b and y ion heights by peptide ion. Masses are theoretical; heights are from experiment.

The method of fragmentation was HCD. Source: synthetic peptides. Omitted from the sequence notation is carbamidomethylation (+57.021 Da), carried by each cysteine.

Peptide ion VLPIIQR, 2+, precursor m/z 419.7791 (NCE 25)
pk 175.119 1 (y1)
pk 213.160 12 (b2)
pk 303.178 1 (y2)
pk 313.703 100 (y5(2+))
pk 370.245 2 (y6(2+))
pk 416.262 16 (y3)
pk 529.346 6 (y4)
pk 626.398 61 (y5)

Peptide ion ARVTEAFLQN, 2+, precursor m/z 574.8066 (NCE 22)
pk 133.061 44 (y1)
pk 228.146 2 (b2)
pk 261.119 53 (y2)
pk 327.214 2 (b3)
pk 374.203 23 (y3)
pk 388.208 24 (b7(2+))
pk 428.262 5 (b4)
pk 444.751 62 (b8(2+))
pk 508.780 28 (b9(2+))
pk 521.272 9 (y4)
pk 557.304 14 (b5)
pk 592.309 4 (y5)
pk 628.341 26 (b6)
pk 775.410 100 (b7)
pk 888.494 90 (b8)
pk 921.468 2 (y8)
pk 1016.552 50 (b9)

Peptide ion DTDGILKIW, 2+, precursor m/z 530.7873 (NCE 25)
pk 205.097 62 (y1)
pk 217.082 61 (b2)
pk 318.181 31 (y2)
pk 332.109 13 (b3)
pk 372.200 1 (b7(2+))
pk 389.130 44 (b4)
pk 422.750 2 (y7(2+))
pk 446.276 33 (y3)
pk 473.274 3 (y8(2+))
pk 502.214 31 (b5)
pk 559.360 100 (y4)
pk 615.298 17 (b6)
pk 672.444 13 (y5)
pk 729.466 40 (y6)
pk 743.393 9 (b7)
pk 844.493 69 (y7)
pk 856.477 54 (b8)

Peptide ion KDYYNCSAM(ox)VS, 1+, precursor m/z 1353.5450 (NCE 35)
pk 205.118 4 (y2)
pk 244.129 49 (b2)
pk 352.154 23 (y3)
pk 407.193 76 (b3)
pk 423.191 4 (y4)
pk 510.223 8 (y5)
pk 570.256 84 (b4)
pk 670.253 11 (y6)
pk 684.299 84 (b5)
pk 784.296 9 (y7)
pk 844.329 73 (b6)
pk 931.361 57 (b7)
pk 947.360 4 (y8)
pk 1002.399 100 (b8)
pk 1149.434 45 (b9)
pk 1248.502 27 (b10)

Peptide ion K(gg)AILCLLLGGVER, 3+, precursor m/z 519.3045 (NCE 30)
pk 175.119 5 (y1)
pk 304.162 1 (y2)
pk 314.182 1 (b2)
pk 315.682 4 (y6(2+))
pk 350.694 7 (b5(2+))
pk 403.230 2 (y3)
pk 407.236 7 (b6(2+))
pk 427.266 5 (b3)
pk 460.251 15 (y4)
pk 463.778 3 (b7(2+))
pk 517.273 100 (y5)
pk 540.350 7 (b4)
pk 630.357 72 (y6)
pk 700.381 31 (b5)
pk 743.441 16 (y7)
pk 813.465 57 (b6)
pk 856.525 3 (y8)
pk 926.549 27 (b7)

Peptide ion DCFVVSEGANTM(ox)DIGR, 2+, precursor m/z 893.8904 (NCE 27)
pk 175.119 4 (y1)
pk 232.140 18 (y2)
pk 276.065 39 (b2)
pk 345.224 9 (y3)
pk 423.133 82 (b3)
pk 460.251 6 (y4)
pk 522.202 67 (b4)
pk 607.287 4 (y5)
pk 621.270 17 (b5)
pk 633.293 3 (y12(2+))
pk 682.827 1 (y13(2+))
pk 708.334 9 (y6)
pk 756.362 2 (y14(2+))
pk 822.377 15 (y7)
pk 950.436 52 (y9)
pk 965.403 2 (b9)
pk 1079.479 22 (y10)
pk 1166.511 100 (y11)
pk 1180.494 2 (b11)
pk 1265.579 67 (y12)
pk 1364.647 14 (y13)
pk 1511.716 4 (y14)